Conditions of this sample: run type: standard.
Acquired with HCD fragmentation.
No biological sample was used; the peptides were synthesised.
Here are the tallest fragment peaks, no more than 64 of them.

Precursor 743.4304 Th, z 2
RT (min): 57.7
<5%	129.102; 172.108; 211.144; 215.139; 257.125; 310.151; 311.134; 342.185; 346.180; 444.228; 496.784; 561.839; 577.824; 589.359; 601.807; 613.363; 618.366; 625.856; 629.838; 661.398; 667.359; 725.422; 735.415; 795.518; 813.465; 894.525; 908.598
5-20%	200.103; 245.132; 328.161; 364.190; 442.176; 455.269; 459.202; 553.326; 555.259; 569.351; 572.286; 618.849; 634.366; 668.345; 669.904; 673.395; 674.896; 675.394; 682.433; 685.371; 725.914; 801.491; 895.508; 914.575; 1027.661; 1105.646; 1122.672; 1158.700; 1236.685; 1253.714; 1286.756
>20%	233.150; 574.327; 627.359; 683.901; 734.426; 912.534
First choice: QAGAMLLKVPLMLT
ID confidence: 99%
PTMs: none
Formula: C67H120N16O17S2
Calculated monoisotopic mass: 1484.8459 Da
Error: +0.2 ppm
Neutral mass: 1484.846 Da
Order taken from the database: Q1-A2, P10-L11
Ion assignments: [(172.108, "a2"), (200.103, "b2"), (211.144, "int PL"), (215.139, "y2-H2O"), (233.150, "y2"), (245.132, "int ML"), (257.125, "b3"), (310.151, "b4-H2O"), (311.134, "b4-NH3"), (328.161, "b4"), (342.185, "int PLM"), (346.180, "y3-H2O"), (364.190, "y3"), (442.176, "b5-NH3"), (455.269, "int PLML"), (459.202, "b5"), (496.784, "b10-NH3++"), (553.326, "b11-NH3++"), (555.259, "b6-NH3"), (561.839, "b11++"), (572.286, "b6"), (574.327, "y5"), (618.849, "b12-NH3++"), (627.359, "b12++"), (667.359, "b7-H2O"), (668.345, "b7-NH3"), (673.395, "y6"), (674.896, "b13-H2O++"), (675.394, "b13-NH3++"), (683.901, "b13++"), (685.371, "b7"), (734.426, "p-H2O++"), (801.491, "y7"), (813.465, "b8"), (894.525, "b9-H2O"), (895.508, "b9-NH3"), (912.534, "b9"), (914.575, "y8"), (1027.661, "y9"), (1105.646, "b11-NH3"), (1122.672, "b11"), (1158.700, "y10"), (1236.685, "b12-NH3"), (1253.714, "b12"), (1286.756, "y12")]